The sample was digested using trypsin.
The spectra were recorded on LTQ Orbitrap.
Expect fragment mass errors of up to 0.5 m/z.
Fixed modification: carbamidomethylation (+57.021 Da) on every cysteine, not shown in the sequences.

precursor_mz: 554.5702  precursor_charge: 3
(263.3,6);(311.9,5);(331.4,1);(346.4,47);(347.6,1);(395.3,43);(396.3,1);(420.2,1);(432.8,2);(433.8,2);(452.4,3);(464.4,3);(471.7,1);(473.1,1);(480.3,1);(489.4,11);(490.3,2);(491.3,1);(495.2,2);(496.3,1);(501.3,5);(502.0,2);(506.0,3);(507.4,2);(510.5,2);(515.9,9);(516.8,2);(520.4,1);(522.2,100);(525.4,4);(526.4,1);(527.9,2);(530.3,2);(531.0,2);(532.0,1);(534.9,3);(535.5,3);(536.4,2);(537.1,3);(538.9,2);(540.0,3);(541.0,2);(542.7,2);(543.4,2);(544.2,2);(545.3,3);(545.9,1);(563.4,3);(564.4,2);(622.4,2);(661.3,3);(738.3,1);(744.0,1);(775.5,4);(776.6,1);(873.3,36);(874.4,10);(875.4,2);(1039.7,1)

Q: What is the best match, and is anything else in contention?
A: ARHDT[+79.9663]PDPS[+79.9663]PPRR
Certainty: firm

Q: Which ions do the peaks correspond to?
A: 263.3 (y4^2+) | 346.4 (y6-H3PO4^2+) | 395.3 (y6^2+) | 501.3 (y8^2+) | 522.2 (p-H3PO4^3+) | 525.4 (y4) | 526.4 (y4 isotope) | 563.4 (b5-H3PO4) | 661.3 (b5) | 775.5 (b7-H3PO4) | 776.6 (b7-H3PO4 isotope) | 873.3 (b7) | 874.4 (b7 isotope)

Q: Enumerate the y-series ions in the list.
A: y4, y6 and y8.

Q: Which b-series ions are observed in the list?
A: b5 and b7.